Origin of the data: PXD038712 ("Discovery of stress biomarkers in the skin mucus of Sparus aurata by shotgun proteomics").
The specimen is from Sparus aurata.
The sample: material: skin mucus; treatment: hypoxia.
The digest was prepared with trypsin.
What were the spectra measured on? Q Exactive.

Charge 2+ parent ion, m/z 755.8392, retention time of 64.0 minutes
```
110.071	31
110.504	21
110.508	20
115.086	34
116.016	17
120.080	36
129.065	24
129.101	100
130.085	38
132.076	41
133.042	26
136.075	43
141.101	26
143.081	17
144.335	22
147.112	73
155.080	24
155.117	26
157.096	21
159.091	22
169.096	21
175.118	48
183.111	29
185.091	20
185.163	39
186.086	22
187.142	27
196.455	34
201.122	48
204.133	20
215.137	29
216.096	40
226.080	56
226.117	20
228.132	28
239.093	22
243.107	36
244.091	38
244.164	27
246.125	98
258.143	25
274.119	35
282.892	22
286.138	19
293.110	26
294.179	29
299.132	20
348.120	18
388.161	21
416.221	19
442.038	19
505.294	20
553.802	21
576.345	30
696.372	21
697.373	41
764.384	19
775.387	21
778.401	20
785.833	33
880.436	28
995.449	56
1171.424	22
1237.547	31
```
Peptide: C(+57.02)LNQGC(+57.02)SWTGSIK
Certainty: 0.99
Calculated monoisotopic mass: 1509.6704 Da | Precursor error: -4.4 ppm | Share of listed intensity explained: 29% | Bond coverage: 6 of 12 | Order not fixed by the main ion series: C1-L2, G5-C6, S7-W8, T9-I12
Marked peaks: {"129.10": "y1-18", "130.09": "y1-17", "133.04": "a1", "147.11": "y1", "159.09": "Imm-W", "246.13": "a2", "258.14": "internal GSI", "274.12": "b2", "388.16": "b3", "505.29": "y5", "778.40": "y7", "995.45": "y9", "1237.55": "y11"}